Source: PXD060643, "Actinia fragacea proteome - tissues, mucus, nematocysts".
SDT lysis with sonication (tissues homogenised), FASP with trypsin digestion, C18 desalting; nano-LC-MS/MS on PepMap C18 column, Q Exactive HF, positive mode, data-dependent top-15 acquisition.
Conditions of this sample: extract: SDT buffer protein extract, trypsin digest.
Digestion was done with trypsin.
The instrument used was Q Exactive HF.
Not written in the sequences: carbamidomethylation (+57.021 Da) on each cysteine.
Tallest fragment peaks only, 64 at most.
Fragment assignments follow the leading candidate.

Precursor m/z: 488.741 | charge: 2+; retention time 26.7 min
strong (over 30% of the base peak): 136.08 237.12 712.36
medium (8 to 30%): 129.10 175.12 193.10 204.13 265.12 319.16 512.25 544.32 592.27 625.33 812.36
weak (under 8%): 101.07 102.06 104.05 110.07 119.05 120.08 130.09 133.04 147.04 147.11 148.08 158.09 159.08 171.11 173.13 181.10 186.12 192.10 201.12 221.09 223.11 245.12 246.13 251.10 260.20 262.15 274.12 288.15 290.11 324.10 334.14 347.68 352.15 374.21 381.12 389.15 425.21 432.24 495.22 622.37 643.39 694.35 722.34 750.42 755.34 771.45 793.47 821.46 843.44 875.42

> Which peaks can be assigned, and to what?
175.12 = y1; 262.15 = y2; 425.21 = y3; 512.25 = y4; 625.33 = y5; 251.10 = b2; 352.15 = b3; 158.09 = y1-NH3; 245.12 = y2-NH3; 495.22 = y4-NH3; 334.14 = b3-H2O; 223.11 = a2; 136.08 = imm Y

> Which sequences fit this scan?
1. SYTLSYSR (firm)

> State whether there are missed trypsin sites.
There are none.